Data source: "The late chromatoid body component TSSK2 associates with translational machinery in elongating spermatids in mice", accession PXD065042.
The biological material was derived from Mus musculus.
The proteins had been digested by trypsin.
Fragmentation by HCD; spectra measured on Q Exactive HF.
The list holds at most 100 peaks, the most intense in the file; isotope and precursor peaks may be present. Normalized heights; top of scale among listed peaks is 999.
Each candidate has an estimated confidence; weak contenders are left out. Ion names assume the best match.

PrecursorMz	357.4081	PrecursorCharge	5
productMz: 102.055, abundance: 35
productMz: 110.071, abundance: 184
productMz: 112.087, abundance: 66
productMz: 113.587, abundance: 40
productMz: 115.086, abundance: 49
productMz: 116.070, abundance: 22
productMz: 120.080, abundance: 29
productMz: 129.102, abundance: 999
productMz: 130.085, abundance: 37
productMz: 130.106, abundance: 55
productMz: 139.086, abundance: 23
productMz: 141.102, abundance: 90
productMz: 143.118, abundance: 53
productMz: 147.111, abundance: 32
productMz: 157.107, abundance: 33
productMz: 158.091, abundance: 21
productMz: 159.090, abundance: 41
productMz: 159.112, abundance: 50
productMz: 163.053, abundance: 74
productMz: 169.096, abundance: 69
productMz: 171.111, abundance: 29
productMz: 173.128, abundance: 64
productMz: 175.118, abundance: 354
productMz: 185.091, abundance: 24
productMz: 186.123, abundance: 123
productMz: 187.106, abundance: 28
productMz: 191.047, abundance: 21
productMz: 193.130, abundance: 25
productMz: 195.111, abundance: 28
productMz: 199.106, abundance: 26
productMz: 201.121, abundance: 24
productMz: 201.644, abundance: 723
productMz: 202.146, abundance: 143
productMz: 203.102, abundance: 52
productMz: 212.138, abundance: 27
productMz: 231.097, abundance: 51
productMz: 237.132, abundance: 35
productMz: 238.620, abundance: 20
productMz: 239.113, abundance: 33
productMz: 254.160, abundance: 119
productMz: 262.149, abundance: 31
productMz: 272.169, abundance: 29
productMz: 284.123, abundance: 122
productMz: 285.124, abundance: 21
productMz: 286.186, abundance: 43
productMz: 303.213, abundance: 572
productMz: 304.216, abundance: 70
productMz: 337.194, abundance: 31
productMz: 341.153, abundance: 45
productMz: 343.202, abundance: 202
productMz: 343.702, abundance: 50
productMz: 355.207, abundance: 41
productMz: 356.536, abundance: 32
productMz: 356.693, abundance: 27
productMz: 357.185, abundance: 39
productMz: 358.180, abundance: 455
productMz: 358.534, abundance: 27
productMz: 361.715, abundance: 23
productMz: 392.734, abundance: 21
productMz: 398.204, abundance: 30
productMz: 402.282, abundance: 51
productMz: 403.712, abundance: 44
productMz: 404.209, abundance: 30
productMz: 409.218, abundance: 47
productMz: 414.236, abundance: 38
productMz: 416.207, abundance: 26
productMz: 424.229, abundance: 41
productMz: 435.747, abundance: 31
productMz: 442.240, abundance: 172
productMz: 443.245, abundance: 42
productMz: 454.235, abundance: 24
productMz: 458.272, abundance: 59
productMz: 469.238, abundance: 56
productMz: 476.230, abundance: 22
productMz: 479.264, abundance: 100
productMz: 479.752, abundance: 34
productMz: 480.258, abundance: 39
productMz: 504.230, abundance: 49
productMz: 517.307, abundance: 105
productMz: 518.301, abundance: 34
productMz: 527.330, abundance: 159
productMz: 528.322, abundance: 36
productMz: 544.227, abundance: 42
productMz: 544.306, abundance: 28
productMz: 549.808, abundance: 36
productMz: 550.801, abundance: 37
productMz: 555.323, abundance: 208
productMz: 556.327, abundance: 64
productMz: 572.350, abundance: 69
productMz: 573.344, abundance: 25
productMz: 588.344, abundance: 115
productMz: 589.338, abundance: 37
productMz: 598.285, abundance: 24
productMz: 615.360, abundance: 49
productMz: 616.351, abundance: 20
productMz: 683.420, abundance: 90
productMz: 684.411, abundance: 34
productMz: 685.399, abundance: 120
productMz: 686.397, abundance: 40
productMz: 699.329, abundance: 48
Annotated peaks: y1 (175.118), y2 (303.213), y3 (402.282), y3²⁺ (201.644), y4 (517.307), y5 (588.344), y6 (685.399), y6²⁺ (343.202), y10²⁺ (550.801), b2 (254.160), b3 (355.207), b4 (442.240), b5 (555.323), b6 (683.420), b7²⁺ (392.734), b10²⁺ (549.808), y1-H2O (157.107), y1-NH3 (158.091), y2-NH3 (286.186), y3-NH3²⁺ (193.130), b2-NH3 (237.132), b3-H2O (337.194), b4-H2O (424.229), b11-H2O²⁺ (589.338), a5 (527.330), int. PA-CO (141.102), int. PA (169.096), int. PT-CO (171.111), int. SI-CO (173.128), int. GK (186.123), int. PT (199.106), int. SI (201.121), int. TE-CO (203.102), int. TE (231.097), int. PAD (284.123), int. ADVK (414.236), immonium E (102.055), immonium R-NH3 (112.087), y3²⁺+i (202.146), int. PAD+i (285.124), y2+i (304.216), y6²⁺+i (343.702), b4+i (443.245), b5+i (556.327), y6+i (686.397)
Best candidate: RPTSIKTEGKPADVKR (confidence 99%)
Mods: none; Molecular formula: C76H135N25O24; Calculated mass: 1782.0112 Da; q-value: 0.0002; Neutral mass: 1782.004 Da; Residues whose order the peaks leave open: R1-P2, E8-K10